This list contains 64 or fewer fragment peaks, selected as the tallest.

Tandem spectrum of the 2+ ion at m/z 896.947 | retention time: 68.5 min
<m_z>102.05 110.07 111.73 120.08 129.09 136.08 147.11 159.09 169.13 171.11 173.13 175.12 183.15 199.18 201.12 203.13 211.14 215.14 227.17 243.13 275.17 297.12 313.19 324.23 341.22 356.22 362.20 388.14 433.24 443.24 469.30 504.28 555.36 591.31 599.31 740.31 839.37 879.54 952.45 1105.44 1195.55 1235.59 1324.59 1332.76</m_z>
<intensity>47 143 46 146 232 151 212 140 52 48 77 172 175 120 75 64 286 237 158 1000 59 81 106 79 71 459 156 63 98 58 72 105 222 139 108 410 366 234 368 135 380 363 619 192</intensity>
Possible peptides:
- IELLENELVC(mmts)SAASQK (confident)
PTMs: methylthio (MMTS) blocking on C10
Monoisotopic mass: 1791.8747 Da
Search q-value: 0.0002
From protein: Complement C3-like isoform X1 (C3, A0AAD8CN44)
Precursor neutral mass: 1791.879 Da
Stretches of unproven order: I1-E2, N6-E7, Q15-K16
Marked peaks:
199.18,internal-LL-CO
215.14,a2
227.17,internal-LL
243.13,b2
275.17,y2
356.22,b3
362.20,y3
433.24,y4
469.30,b4
504.28,y5
591.31,y6
740.31,y7
839.37,y8
952.45,y9
1195.55,y11
1324.59,y12

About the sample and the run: Derived from Acipenser baerii. Proteins were subjected to digestion with trypsin. The instrument in this experiment was Orbitrap Exploris 480.